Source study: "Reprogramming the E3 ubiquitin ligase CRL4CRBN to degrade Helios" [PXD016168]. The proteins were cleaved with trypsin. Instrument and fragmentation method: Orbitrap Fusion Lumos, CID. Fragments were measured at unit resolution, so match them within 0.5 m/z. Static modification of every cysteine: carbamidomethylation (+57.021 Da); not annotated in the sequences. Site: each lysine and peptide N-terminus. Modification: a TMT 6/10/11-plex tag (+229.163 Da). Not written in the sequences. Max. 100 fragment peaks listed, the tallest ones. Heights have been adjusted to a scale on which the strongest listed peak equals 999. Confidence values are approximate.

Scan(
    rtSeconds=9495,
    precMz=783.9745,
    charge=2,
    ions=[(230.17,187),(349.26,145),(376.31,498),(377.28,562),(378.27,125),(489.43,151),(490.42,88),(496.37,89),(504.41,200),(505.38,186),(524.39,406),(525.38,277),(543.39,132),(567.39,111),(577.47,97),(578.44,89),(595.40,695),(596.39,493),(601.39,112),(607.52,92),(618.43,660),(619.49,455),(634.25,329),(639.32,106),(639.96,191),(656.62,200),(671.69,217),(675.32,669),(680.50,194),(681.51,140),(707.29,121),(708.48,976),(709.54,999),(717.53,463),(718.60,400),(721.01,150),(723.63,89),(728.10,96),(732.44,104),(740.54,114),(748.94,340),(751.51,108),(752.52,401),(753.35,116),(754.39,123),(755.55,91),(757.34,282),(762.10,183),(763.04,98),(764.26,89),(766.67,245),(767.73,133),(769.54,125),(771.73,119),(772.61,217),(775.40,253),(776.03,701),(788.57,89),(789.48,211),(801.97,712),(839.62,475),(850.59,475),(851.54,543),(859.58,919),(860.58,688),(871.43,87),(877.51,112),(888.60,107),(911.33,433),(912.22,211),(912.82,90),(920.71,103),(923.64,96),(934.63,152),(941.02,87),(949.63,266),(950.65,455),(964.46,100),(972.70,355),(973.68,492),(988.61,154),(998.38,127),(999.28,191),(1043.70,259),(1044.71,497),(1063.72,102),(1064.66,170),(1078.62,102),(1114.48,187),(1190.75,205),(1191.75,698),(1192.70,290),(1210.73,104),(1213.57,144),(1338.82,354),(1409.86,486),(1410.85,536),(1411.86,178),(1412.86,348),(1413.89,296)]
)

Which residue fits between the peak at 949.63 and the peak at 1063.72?
Between the peaks lies a gap of 114.09, matching asparagine (N), for which the residue mass is 114.04.

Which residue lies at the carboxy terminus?
K = lysine.

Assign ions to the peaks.
376.31 y1 +K, 504.41 y2 +Q, 618.43 y3 +N, 717.53 y4 +V, 788.57 y5 +A, 859.58 y6 +A, 972.70 y7 +L, 1043.70 y8 +A, 1190.75 y9 +F, 377.28 b1 +F, 524.39 b2 +F, 595.40 b3 +A, 708.48 b4 +L, 850.59 b6 +AA, 949.63 b7 +V, 1063.72 b8 +N, 1191.75 b9 +Q, 601.39 y3-17, 577.47 b3-18, 349.26 a1, 496.37 a2, 567.39 a3, 680.50 a4, 751.51 a5, 378.27 b1 isotope, 1192.70 b9 isotope

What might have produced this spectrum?
FFALAAVNQK
Certainty: confident

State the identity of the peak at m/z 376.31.
m/z 376.31 corresponds to y1, i.e. the last residue (K), charge 1+.